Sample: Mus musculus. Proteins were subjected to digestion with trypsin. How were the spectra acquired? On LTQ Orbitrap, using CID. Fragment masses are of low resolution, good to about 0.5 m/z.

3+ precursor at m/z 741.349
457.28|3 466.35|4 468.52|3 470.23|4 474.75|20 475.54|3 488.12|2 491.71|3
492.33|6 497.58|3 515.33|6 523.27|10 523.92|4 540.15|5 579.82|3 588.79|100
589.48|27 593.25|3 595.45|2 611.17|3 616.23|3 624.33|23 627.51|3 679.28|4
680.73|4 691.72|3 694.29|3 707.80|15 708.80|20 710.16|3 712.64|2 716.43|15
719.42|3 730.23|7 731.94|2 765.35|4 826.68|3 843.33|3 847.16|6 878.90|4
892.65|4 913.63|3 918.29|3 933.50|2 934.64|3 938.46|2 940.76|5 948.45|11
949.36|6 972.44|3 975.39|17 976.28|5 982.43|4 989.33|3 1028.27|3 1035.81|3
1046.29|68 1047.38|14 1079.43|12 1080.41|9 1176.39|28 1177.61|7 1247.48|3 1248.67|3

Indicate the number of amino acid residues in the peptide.
It has 20 residues.

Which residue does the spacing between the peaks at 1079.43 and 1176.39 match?
The observed gap, 96.96, agrees with the residue mass of proline (P), 97.05.

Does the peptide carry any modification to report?
Yes, the peptide is modified: phosphorylation on S6.

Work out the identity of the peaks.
{"982.43": "y(8)", "1079.43": "y(9) +P", "1176.39": "y(10) +P", "588.79": "y(10) 2+", "1247.48": "y(11) +A", "624.33": "y(11) 2+", "765.35": "y(14) 2+ +PGQ", "847.16": "b(8)", "975.39": "b(9) +Q", "1046.29": "b(10) +A", "707.80": "y(13)-H2O 2+", "474.75": "b(10)-H3PO4 2+", "523.27": "b(11)-H3PO4 2+", "989.33": "b(19)-H3PO4 2+", "976.28": "b(9) iso1", "1080.41": "y(9) iso1"}

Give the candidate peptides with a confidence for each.
KQGPDS(ph)PGQAPPPPFLMSYK (0.99)

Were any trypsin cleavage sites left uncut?
The number of missed sites is 1: after K1.

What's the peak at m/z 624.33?
The m/z 624.33 peak is y(11) 2+, meaning the last 11 residues (APPPPFLMSYK), charge 2+.

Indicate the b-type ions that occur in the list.
b8, b9 and b10.